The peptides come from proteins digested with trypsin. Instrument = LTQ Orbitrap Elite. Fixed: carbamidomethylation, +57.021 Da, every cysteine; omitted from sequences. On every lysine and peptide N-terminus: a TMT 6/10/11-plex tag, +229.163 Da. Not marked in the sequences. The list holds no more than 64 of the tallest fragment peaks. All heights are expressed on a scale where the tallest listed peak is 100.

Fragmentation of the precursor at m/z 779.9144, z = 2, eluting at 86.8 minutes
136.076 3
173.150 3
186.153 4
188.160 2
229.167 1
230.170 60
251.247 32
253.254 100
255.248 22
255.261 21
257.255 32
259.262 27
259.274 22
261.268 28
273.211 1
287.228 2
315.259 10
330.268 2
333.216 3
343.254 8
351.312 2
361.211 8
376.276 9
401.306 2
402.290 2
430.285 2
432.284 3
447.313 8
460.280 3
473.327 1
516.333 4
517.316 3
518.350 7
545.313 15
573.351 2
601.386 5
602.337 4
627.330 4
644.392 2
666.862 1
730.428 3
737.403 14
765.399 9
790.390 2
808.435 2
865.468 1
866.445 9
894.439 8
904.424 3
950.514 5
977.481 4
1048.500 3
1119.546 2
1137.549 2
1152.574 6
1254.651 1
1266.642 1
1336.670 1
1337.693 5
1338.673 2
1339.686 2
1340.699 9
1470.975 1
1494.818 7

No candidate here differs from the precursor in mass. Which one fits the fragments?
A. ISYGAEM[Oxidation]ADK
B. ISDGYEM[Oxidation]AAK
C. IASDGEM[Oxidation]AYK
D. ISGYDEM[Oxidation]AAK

B

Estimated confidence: 0.99
Annotation:
  136.076 immonium Y
  230.170 whole tag
  315.259 a1
  343.254 b1
  376.276 y1
  402.290 a2
  430.285 b2
  447.313 y2
  517.316 a3
  518.350 y3
  545.313 b3
  601.386 y4-64
  602.337 b4
  730.428 y5-64
  737.403 a5
  765.399 b5
  866.445 a6
  894.439 b6
  950.514 y7-64
  977.481 b7-64
  1119.546 b9-64
  1152.574 y9-64